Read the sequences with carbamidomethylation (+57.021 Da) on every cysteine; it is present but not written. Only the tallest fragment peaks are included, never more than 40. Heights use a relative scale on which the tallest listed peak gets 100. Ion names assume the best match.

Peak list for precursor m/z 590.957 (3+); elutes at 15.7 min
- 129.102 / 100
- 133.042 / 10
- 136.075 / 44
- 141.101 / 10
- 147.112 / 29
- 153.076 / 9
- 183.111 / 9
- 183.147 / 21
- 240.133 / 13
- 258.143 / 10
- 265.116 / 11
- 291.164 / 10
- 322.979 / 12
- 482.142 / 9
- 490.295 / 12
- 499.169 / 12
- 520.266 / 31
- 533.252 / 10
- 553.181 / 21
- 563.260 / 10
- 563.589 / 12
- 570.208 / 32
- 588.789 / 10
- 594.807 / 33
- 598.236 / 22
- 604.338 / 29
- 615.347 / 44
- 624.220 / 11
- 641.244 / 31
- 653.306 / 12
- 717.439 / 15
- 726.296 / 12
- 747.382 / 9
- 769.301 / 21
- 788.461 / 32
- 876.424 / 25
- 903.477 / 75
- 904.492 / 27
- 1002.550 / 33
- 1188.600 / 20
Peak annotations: 129.10 [y1-H2O]; 133.04 [immonium C(cam)]; 147.11 [y1]; 153.08 [a1]; 490.30 [y4]; 499.17 [b4]; 570.21 [b5]; 604.34 [y5]; 641.24 [b6]; 769.30 [b7]; 788.46 [y7]; 903.48 [y8]; 1002.55 [y9]
Plausible peptides:
1. (+43.01)-HGTCAAQVDALNSQKK 85%
PTMs: carbamylation on the N-terminus | Theoretical neutral mass: 1769.8479 Da | Protein: Ribonuclease T2 (RNASET2, O00584) | Protein positions: 118-133 | Precursor neutral mass: 1769.849 Da

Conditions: Source species: Homo sapiens. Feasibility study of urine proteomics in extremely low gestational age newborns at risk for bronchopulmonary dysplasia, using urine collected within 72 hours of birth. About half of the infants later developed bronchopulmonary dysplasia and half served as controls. Conditions of this sample: material: urine; time: within 72 hours of birth; extract: MStern Blotting tryptic digest. Cleavage enzyme: trypsin. MS2 spectra: HCD, acquired on Q Exactive.